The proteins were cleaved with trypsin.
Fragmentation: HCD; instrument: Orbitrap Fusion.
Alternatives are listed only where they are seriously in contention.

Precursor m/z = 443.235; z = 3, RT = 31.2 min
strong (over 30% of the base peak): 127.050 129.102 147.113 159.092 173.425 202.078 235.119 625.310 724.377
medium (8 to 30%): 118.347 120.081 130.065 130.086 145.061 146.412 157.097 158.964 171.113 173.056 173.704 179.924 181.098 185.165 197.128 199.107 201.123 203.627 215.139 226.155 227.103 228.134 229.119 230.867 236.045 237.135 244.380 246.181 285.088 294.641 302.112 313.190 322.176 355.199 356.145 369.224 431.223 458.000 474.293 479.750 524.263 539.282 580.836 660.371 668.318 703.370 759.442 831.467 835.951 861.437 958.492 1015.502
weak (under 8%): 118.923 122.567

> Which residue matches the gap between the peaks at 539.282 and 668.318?
The distance between the peaks is 129.036, which fits the residue mass of glutamate (E), 129.043.

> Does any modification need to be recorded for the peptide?
No, none to report.

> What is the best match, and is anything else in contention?
1) SPKPEEWDIVK, 99%

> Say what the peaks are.
147.113 y1; 246.181 y2; 474.293 y4; 660.371 y5; 1015.502 y8; 313.190 b3; 157.097 b3^2; 539.282 b5; 668.318 b6; 129.102 y1-18; 130.086 y1-17; 322.176 y5-17^2; 355.199 int KPE; 356.145 int PEE; 159.092 W immonium

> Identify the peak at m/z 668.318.
m/z 668.318 corresponds to b6, i.e. the first 6 residues (SPKPEE), charge 1+.

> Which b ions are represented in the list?
b3, b5 and b6.

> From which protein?
AMP deaminase (LOC106566847, A0A1S3LIP2, Salmo salar), residues 523 to 533; number of other genes with the same peptide: 1.